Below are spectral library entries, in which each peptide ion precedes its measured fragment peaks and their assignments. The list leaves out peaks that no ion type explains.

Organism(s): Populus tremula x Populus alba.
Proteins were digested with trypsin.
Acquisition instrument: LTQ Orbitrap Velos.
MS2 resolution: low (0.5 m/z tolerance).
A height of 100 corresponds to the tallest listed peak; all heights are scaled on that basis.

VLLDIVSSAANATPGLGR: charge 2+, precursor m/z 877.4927
499.28	100	y5
500.34	27	y5 isotope
600.39	50	y6
601.35	14	y6 isotope
671.46	9	y7
785.44	22	y8
856.55	29	y9
927.62	11	y10
969.70	18	b10
970.81	6	b10 isotope
1014.72	6	y11
1083.70	13	b11
1101.60	15	y12
1102.67	12	y12 isotope
1136.84	7	b12-H2O
1154.71	31	b12
1155.73	21	b12 isotope
1237.73	33	b13-H2O
1238.84	20	b13-H2O isotope
1255.75	65	b13
1256.80	30	b13 isotope
1523.09	6	b16
1524.00	8	y16-H2O
Posterior probability: 99%

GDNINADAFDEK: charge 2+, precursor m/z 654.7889
287.12	7	b3
372.29	14	a4
391.30	11	y3
400.30	20	b4
497.34	7	b5-NH3
514.41	5	b5
538.26	20	y4
585.34	12	b6
609.45	13	y5
646.16	25	precursor-H2O++
724.40	35	y6
725.38	8	y6 isotope
771.46	12	b8
777.53	5	y7-H2O
795.43	34	y7
796.53	14	y7 isotope
892.47	6	y8-NH3
901.36	4	b9-NH3
909.48	100	y8
910.45	39	y8 isotope
918.52	7	b9
1022.64	7	y9
1033.55	12	b10
Posterior probability: 99%

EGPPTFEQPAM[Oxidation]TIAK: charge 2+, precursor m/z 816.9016
432.29	11	y4
464.12	14	b5-H2O
482.22	5	b5
579.37	6	y5
611.22	15	b6-H2O
629.27	10	b6
724.00	58	y13++
740.38	17	b7-H2O
741.42	9	b7-H2O isotope
747.40	100	y7
748.43	24	y7 isotope
758.37	15	b7
858.44	21	y8-NH3 or a8
868.45	10	b8-H2O
875.43	34	y8
876.46	8	y8 isotope
886.42	12	b8
887.44	5	b8 isotope
1004.48	44	y9
1005.53	16	y9 isotope
1151.57	29	y10
1152.64	18	y10 isotope
1349.68	9	y12
1350.63	6	y12 isotope
1415.66	6	b13
1416.69	6	b13 isotope
Posterior probability: 99%